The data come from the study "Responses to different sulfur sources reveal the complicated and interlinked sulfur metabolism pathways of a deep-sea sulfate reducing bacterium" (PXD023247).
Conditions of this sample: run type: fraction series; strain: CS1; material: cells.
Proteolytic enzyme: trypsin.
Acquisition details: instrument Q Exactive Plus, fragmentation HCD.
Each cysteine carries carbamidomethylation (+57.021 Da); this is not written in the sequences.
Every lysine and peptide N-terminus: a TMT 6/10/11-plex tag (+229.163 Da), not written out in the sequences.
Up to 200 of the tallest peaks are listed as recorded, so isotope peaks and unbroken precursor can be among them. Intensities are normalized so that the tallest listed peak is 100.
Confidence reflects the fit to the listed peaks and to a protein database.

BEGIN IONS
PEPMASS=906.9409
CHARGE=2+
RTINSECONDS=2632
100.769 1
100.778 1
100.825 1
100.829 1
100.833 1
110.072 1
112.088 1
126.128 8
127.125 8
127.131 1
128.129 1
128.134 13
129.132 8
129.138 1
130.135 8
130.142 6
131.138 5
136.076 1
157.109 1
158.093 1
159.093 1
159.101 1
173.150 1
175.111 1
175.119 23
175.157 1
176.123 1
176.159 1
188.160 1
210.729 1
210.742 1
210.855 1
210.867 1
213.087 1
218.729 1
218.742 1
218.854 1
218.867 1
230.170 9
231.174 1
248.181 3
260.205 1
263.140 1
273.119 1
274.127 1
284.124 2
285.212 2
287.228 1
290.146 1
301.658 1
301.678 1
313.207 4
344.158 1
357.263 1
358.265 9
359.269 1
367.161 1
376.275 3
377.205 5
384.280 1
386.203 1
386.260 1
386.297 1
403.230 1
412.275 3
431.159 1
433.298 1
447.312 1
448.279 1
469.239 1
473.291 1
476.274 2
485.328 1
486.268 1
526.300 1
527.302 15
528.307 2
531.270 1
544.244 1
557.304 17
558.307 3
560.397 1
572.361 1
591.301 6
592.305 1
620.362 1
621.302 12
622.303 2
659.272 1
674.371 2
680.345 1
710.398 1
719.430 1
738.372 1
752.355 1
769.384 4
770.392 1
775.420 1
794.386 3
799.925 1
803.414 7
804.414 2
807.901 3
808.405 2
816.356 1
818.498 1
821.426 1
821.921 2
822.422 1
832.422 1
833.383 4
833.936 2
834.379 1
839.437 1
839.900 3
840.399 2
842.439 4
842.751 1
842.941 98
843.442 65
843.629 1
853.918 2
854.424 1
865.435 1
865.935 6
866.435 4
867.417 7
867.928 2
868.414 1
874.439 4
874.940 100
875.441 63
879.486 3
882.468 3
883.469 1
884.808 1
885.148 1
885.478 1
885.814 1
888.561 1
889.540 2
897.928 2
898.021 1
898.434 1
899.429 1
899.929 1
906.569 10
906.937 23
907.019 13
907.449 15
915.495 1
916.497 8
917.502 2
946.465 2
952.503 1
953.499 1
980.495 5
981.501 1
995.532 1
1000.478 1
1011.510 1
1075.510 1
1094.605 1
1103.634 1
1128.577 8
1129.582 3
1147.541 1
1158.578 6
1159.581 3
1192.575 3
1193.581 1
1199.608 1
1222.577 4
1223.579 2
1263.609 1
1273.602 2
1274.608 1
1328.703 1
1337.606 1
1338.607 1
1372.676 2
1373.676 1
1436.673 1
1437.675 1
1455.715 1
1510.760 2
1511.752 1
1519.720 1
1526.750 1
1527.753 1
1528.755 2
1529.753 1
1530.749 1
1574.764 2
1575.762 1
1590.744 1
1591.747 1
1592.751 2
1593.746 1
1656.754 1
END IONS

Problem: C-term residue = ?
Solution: Residue: arginine (R).

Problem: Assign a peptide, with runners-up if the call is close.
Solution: M[Oxidation]VDFEIPDAM[Oxidation]LDR, 0.99

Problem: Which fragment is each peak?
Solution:
874.94 → prec-CH4SO^2+
875.44 → prec-CH4SO^2+ 13C
906.94 → prec^2+
175.12 → y1
557.30 → y5-CH4SO
527.30 → b3-CH4SO
128.13 → reporter ion
621.30 → y5
230.17 → whole tag
126.13 → reporter ion
130.14 → reporter ion
916.50 → b6-CH4SO
129.13 → reporter ion
1128.58 → b8-CH4SO
127.13 → reporter ion
803.41 → b5-CH4SO
867.42 → b5
130.14 → reporter ion
1158.58 → y10-CH4SO
591.30 → b3
131.14 → reporter ion
980.50 → b6
377.21 → b1
1222.58 → y10
769.38 → y7-CH4SO
833.38 → y7
1192.58 → b8
1129.58 → b8-CH4SO 13C
412.28 → b2-CH4SO
1159.58 → y10-CH4SO 13C
882.47 → y8-CH4SO
558.31 → y5-CH4SO 13C
917.50 → b6-CH4SO 13C
946.47 → y8
476.27 → b2
622.30 → y5 13C
1273.60 → y11-CH4SO
528.31 → b3-CH4SO 13C
1372.68 → y12-CH4SO
897.93 → prec-H2O^2+
1223.58 → y10 13C
804.41 → b5-CH4SO 13C
674.37 → b4-CH4SO
1574.76 → b12-CH4SO
868.41 → b5 13C
981.50 → b6 13C
403.23 → y3
273.12 → y2-NH3
386.20 → y3-NH3
770.39 → y7-CH4SO 13C
1337.61 → y11
1193.58 → b8 13C
1575.76 → b12-CH4SO 13C
448.28 → a2
816.36 → y7-NH3
883.47 → y8-CH4SO 13C
290.15 → y2
128.13 → reporter ion
738.37 → b4
1011.51 → y9-CH4SO
158.09 → y1-NH3
1373.68 → y12-CH4SO 13C
592.31 → b3 13C
1075.51 → y9
1338.61 → y11 13C
129.14 → reporter ion
1263.61 → b9
127.13 → reporter ion
898.43 → prec-H2O^2+ 13C
112.09 → R-NH3 immonium
1436.67 → y12
1274.61 → y11-CH4SO 13C
486.27 → y4-CH4SO
1199.61 → b9-CH4SO
231.17 → whole tag 13C
157.11 → y1-H2O
176.12 → y1 13C
952.50 → a6
953.50 → a6 13C
1437.68 → y12 13C

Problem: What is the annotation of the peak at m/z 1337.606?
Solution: The ion y11 accounts for m/z 1337.606: the last 11 residues (DFEIPDAMLDR), charge 1+.